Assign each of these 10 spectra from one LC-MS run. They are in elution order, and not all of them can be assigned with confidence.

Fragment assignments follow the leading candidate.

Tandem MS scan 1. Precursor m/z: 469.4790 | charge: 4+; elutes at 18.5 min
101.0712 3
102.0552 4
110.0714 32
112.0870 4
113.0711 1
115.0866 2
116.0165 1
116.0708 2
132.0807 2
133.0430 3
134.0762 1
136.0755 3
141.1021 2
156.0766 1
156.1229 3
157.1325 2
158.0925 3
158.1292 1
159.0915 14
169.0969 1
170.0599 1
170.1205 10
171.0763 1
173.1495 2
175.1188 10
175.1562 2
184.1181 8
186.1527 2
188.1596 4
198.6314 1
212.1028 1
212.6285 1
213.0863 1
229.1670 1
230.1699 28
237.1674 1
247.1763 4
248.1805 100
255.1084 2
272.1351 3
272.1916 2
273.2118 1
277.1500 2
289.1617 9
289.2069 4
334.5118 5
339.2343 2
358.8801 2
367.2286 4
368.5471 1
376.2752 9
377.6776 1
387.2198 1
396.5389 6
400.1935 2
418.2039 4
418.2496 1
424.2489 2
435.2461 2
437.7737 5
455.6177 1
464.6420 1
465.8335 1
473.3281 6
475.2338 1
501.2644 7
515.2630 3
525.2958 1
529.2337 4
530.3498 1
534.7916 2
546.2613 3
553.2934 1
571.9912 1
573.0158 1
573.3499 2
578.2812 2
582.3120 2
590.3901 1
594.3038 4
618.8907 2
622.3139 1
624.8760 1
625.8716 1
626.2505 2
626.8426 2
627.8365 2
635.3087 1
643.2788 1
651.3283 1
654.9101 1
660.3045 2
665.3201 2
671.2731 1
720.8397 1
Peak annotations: none
First choice: no reliable match

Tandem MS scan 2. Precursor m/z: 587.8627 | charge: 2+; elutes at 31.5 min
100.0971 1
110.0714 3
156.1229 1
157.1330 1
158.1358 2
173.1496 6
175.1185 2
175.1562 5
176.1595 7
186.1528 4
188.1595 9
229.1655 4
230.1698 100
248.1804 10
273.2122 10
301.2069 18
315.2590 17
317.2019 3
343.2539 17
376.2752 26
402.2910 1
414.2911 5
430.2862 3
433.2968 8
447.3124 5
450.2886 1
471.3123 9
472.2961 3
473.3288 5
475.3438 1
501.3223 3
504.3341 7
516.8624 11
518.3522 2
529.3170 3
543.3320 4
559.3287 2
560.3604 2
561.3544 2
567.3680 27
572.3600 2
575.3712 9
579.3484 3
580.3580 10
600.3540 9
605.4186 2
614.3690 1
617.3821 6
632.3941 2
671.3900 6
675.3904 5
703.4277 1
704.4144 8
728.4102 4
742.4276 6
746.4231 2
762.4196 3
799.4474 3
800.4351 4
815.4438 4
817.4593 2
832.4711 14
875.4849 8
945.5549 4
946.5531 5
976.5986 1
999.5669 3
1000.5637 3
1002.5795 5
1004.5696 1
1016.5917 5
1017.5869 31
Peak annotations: 230.1698 -> cleaved tag | 315.2590 -> a1 | 343.2539 -> b1 | 376.2752 -> y1 | 433.2968 -> y2 | 501.3223 -> a3 | 504.3341 -> y3 | 529.3170 -> b3 | 572.3600 -> a4 | 575.3712 -> y4 | 579.3484 -> precursor-17^2 | 600.3540 -> b4 | 671.3900 -> b5 | 742.4276 -> b6 | 799.4474 -> b7 | 815.4438 -> y7-17 | 832.4711 -> y7
First choice: [TMT6plex]-LGEAAAGK[TMT6plex] (more likely than not)

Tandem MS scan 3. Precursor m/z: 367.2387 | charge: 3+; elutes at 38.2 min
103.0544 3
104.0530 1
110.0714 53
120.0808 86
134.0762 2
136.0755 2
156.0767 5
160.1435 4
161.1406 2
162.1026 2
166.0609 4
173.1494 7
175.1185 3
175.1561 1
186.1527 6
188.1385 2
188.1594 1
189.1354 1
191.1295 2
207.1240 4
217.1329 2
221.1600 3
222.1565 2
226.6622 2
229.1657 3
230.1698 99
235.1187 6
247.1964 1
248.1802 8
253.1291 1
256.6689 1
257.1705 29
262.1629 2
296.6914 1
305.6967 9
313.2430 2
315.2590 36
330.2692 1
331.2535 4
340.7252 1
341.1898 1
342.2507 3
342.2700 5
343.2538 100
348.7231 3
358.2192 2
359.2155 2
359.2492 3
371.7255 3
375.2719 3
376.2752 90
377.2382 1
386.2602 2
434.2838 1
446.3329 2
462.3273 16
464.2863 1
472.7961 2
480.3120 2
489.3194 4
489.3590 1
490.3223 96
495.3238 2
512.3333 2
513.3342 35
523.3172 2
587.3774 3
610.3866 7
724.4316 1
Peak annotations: none
First choice: unidentified

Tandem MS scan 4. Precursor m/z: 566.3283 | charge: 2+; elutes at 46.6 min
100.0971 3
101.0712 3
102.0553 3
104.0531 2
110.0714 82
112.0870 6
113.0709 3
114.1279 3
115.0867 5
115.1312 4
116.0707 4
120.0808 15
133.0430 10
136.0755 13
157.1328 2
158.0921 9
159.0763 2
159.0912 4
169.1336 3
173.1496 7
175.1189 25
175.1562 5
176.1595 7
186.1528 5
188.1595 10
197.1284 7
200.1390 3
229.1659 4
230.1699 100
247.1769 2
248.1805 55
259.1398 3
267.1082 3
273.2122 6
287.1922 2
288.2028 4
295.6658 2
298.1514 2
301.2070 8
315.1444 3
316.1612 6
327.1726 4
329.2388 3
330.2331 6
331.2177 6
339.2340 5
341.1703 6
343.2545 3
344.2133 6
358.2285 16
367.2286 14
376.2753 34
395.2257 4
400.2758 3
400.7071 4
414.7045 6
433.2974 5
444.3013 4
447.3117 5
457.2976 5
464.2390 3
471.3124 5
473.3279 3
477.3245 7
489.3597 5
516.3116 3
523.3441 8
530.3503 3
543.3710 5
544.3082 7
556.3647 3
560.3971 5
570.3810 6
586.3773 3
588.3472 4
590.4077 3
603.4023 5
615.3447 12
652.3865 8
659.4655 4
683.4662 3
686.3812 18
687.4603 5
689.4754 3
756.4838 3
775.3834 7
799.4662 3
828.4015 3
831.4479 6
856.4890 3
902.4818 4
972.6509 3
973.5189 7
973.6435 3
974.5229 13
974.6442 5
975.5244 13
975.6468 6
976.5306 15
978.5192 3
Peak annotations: 112.0870 -> Imm-R-17 | 158.0921 -> y1-17 | 159.0912 -> Imm-W | 175.1189 -> y1 | 230.1699 -> cleaved tag | 259.1398 -> y2-17 | 273.2122 -> a1 | 301.2070 -> b1 | 316.1612 -> y3-17 | 330.2331 -> a2 | 358.2285 -> b2 | 516.3116 -> a3 | 544.3082 -> b3 | 588.3472 -> y6 | 615.3447 -> b4 | 686.3812 -> b5 | 799.4662 -> b6 | 831.4479 -> y8 | 856.4890 -> b7
First choice: [TMT6plex]-AGWAAIGTR (highly likely)

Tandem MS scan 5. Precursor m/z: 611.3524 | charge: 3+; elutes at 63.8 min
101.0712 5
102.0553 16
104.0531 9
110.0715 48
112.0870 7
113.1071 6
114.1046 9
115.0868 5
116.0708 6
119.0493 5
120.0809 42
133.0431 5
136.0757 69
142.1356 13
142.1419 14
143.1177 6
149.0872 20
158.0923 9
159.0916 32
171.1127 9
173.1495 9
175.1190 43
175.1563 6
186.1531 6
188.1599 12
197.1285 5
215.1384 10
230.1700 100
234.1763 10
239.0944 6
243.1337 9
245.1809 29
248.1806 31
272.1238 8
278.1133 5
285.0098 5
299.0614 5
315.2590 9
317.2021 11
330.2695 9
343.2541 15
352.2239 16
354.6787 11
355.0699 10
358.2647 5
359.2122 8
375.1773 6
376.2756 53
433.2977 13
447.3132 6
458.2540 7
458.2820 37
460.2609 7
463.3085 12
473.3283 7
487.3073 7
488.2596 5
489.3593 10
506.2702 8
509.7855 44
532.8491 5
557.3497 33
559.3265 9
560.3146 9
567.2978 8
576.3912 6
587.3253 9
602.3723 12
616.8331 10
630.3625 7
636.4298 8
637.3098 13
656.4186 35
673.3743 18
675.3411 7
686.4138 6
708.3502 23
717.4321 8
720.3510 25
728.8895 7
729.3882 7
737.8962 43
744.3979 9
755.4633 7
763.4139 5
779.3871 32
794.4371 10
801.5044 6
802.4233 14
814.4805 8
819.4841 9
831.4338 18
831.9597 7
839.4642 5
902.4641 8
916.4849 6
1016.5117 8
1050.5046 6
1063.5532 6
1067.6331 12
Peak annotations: none
First choice: no peptide assigned

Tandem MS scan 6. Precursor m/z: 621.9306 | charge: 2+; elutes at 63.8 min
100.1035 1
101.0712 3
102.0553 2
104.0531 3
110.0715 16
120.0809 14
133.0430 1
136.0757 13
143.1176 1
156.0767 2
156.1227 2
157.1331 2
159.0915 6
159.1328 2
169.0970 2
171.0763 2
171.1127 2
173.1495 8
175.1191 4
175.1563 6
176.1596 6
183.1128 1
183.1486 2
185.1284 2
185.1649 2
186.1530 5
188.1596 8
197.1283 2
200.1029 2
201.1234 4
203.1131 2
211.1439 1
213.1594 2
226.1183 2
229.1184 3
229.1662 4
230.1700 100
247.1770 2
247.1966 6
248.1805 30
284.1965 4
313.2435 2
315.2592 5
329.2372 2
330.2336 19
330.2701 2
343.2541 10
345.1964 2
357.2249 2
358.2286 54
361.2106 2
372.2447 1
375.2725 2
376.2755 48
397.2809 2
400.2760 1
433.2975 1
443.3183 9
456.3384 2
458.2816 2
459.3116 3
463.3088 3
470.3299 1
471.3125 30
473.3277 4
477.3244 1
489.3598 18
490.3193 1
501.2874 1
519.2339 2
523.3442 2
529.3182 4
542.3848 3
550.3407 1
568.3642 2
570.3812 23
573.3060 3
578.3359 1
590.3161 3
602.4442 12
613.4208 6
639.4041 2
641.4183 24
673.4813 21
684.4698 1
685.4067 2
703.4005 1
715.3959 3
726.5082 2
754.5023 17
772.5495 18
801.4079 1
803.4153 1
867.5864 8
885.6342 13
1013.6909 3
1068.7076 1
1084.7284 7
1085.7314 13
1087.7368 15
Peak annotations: 101.0712 -> Imm-Q | 143.1176 -> internal VA-28 | 157.1331 -> internal AL-28 | 171.1127 -> internal VA | 185.1284 -> internal AL | 185.1649 -> internal IV-28 | 213.1594 -> internal IV | 230.1700 -> cleaved tag | 284.1965 -> internal IVA | 330.2336 -> a1 | 358.2286 -> b1 | 376.2755 -> y1 | 397.2809 -> internal IVAL | 443.3183 -> y6^2 | 471.3125 -> b2 | 489.3598 -> y2 | 542.3848 -> a3 | 570.3812 -> b3 | 602.4442 -> y3 | 613.4208 -> precursor-17^2 | 641.4183 -> b4 | 673.4813 -> y4 | 726.5082 -> a5 | 754.5023 -> b5 | 772.5495 -> y5 | 867.5864 -> b6 | 885.6342 -> y6
First choice: [TMT6plex]-QIVALLK[TMT6plex] (more likely than not)

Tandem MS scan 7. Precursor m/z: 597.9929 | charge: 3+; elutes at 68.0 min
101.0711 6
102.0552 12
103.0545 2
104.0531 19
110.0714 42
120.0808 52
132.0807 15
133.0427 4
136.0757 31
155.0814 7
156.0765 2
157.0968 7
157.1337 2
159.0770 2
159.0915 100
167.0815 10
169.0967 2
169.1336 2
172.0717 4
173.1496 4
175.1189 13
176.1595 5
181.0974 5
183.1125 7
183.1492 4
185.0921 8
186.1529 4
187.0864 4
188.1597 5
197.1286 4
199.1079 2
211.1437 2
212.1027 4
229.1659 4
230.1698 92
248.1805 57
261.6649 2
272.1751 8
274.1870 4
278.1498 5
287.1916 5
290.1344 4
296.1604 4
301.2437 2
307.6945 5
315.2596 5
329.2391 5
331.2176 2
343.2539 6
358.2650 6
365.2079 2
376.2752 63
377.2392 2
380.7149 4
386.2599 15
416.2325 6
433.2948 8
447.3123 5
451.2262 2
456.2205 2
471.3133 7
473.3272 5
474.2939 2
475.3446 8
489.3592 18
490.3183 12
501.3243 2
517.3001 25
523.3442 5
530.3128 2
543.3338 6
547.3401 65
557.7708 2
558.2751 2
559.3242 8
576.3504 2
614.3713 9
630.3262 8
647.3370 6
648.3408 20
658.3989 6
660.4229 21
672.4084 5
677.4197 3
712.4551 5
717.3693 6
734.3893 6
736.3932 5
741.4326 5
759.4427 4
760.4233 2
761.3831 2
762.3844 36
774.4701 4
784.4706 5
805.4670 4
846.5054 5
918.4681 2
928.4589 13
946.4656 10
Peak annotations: 104.0531 -> Imm-M | 159.0915 -> Imm-W | 230.1698 -> cleaved tag | 287.1916 -> b1 | 358.2650 -> a2 | 376.2752 -> y1 | 386.2599 -> b2 | 490.3183 -> y2 | 517.3001 -> b3 | 530.3128 -> y3-17 | 547.3401 -> y3 | 630.3262 -> b4-18 | 648.3408 -> b4 | 660.4229 -> y4 | 734.3893 -> a5 | 762.3844 -> b5 | 846.5054 -> y5 | 918.4681 -> a7 | 928.4589 -> b7-18 | 946.4656 -> b7
First choice: [TMT6plex]-GVMMNPSWIGNK[TMT6plex] (almost certain)

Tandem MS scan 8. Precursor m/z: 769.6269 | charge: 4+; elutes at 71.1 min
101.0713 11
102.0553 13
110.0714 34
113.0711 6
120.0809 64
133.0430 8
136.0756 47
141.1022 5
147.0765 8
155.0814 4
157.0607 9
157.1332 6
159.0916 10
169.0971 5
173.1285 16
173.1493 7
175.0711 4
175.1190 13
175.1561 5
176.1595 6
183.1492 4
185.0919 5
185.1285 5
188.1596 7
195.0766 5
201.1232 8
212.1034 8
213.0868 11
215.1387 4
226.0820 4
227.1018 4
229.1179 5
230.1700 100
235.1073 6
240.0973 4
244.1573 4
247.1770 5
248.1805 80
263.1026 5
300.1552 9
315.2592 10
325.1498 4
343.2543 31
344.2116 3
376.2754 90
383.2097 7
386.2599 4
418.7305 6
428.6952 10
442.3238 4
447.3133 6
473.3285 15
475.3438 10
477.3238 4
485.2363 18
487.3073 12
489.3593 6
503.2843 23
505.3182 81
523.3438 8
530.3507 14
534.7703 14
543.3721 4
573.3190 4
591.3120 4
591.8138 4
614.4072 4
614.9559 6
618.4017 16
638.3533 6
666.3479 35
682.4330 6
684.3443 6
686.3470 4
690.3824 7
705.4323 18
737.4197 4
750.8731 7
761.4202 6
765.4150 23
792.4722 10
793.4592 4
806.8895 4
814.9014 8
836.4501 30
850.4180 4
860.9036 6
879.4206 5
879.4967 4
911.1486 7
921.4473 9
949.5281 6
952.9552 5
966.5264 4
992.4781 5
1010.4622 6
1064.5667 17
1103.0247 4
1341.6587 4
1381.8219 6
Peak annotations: 102.0553 -> Imm-E | 110.0714 -> Imm-H | 120.0809 -> Imm-F | 133.0430 -> Imm-C(cam) | 230.1700 -> cleaved tag | 300.1552 -> internal LAD | 376.2754 -> y1 | 428.6952 -> b6^2 | 473.3285 -> y2 | 485.2363 -> b7^2 | 530.3507 -> y3 | 534.7703 -> b8^2 | 591.3120 -> b9^2 | 591.8138 -> b9^2 isotope | 684.3443 -> b11^2 | 690.3824 -> y4 | 761.4202 -> y5 | 850.4180 -> b14^2 | 921.4473 -> y6
First choice: [TMT6plex]-MGHGDELVLADANFPASSIC[Carbamidomethyl]AC[Carbamidomethyl]GPK[TMT6plex] (highly likely)

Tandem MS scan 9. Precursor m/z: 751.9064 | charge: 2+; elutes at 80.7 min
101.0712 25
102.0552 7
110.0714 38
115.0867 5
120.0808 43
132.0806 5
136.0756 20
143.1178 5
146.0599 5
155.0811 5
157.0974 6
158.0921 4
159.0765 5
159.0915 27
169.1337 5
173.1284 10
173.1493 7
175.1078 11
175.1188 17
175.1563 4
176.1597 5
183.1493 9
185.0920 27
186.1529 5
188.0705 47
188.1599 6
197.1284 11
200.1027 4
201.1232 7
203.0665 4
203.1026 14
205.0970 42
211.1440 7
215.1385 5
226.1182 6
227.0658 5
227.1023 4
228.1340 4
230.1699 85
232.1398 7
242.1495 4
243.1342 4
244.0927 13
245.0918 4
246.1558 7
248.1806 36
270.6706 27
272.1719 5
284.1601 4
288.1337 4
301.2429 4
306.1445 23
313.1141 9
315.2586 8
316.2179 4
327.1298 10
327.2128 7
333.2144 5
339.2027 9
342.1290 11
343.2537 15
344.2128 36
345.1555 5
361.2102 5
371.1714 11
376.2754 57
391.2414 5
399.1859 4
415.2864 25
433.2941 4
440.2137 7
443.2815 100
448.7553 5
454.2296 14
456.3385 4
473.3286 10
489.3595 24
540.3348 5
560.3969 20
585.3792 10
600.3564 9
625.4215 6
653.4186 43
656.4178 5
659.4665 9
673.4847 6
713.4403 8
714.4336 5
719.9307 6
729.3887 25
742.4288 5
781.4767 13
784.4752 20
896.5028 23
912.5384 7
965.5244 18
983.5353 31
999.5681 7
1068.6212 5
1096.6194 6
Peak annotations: none
First choice: no confident match

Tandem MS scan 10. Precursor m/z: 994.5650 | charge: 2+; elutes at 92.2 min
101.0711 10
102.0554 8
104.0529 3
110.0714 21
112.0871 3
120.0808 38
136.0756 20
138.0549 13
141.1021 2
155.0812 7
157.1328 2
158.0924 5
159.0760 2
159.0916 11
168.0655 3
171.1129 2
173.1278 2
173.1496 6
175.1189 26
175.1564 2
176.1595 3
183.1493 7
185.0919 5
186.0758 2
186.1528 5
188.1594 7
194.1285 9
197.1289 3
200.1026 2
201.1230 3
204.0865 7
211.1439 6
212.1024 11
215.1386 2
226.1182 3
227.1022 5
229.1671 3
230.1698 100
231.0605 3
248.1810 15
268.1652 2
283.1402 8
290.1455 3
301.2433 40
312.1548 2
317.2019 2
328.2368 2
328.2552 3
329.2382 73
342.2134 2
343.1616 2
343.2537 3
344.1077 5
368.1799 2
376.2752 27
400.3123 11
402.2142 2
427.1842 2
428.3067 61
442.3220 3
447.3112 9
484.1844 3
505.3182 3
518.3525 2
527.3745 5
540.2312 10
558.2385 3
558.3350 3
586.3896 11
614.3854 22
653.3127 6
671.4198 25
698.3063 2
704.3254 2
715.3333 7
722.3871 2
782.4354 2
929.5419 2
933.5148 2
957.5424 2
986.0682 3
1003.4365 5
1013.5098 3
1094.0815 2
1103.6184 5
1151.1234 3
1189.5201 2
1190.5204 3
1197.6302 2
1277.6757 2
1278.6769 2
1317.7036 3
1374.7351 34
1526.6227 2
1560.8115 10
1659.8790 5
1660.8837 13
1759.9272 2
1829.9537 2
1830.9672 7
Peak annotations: 101.0711 -> Imm-Q | 112.0871 -> Imm-R-17 | 120.0808 -> Imm-F | 158.0924 -> y1-17 | 159.0760 -> internal SA | 159.0916 -> Imm-W | 171.1129 -> internal AV | 175.1189 -> y1 | 185.0919 -> internal PS | 200.1026 -> internal AQ | 230.1698 -> cleaved tag | 301.2433 -> a1 | 329.2382 -> b1 | 342.2134 -> y3-17 | 343.1616 -> internal PSSA | 400.3123 -> a2 | 428.3067 -> b2 | 558.3350 -> y5 | 586.3896 -> a3 | 614.3854 -> b3 | 671.4198 -> y6 | 933.5148 -> y8 | 1103.6184 -> y10 | 1277.6757 -> y12 | 1278.6769 -> y12 isotope | 1317.7036 -> b10 | 1374.7351 -> y13 | 1560.8115 -> y14 | 1659.8790 -> y15
First choice: [TMT6plex]-VVWPSSAVFDLAQALR (highly likely)

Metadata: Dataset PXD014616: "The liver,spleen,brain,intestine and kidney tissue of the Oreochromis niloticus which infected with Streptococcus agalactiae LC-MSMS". Taxon: Oreochromis niloticus niloticus. Nile tilapia were infected with a virulent Streptococcus agalactiae strain (HN016) or its attenuated passage-derived strain (YM001), alongside uninfected controls, to study how the pathogen causes acute meningitis. Host tissues were analysed by TMT-labelled quantitative proteomics with high-pH peptide fractionation. Experimental condition: fraction: 10. Digestion of the proteins employed trypsin. Fragment spectra were generated by HCD and measured on Q Exactive.